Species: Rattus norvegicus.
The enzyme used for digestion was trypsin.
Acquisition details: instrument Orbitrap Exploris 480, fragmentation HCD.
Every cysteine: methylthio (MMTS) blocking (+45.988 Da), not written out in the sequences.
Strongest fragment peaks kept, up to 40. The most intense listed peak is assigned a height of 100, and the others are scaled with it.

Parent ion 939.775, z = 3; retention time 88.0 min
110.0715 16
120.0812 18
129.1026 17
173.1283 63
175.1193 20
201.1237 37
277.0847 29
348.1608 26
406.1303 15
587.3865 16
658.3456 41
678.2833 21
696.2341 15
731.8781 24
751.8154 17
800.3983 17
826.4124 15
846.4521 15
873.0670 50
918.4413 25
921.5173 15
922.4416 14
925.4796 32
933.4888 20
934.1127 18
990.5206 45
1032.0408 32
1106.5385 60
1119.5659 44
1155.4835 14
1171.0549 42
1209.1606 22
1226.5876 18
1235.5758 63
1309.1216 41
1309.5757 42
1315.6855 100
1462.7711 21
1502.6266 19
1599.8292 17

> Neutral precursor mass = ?
Computed: 2816.303 Da. Method: (m/z − 1.00728) × 3.

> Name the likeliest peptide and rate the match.
SIM(ox)EECGGVHIHFPVEGSGSDTVVIR
Assignment confidence: firm, 99%

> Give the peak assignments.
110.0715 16 immonium H
120.0812 18 immonium F
129.1026 17 unassigned
173.1283 63 a2
175.1193 20 y1
201.1237 37 b2
277.0847 29 internal-M(ox)E
348.1608 26 b3
406.1303 15 internal-M(ox)EE
587.3865 16 y5
658.3456 41 y13²⁺
678.2833 21 b12²⁺
696.2341 15 unassigned
731.8781 24 y14²⁺
751.8154 17 b13²⁺
800.3983 17 y15²⁺
826.4124 15 unassigned
846.4521 15 unassigned
873.0670 50 y24³⁺
918.4413 25 p-CH4SO³⁺
921.5173 15 unassigned
922.4416 14 unassigned
925.4796 32 y17²⁺
933.4888 20 y9
934.1127 18 unassigned
990.5206 45 y10
1032.0408 32 y20²⁺
1106.5385 60 y21²⁺
1119.5659 44 y11
1155.4835 14 unassigned
1171.0549 42 y22²⁺
1209.1606 22 unassigned
1226.5876 18 y23-H2O²⁺
1235.5758 63 y23²⁺
1309.1216 41 unassigned
1309.5757 42 unassigned
1315.6855 100 y13
1462.7711 21 y14
1502.6266 19 b13
1599.8292 17 y15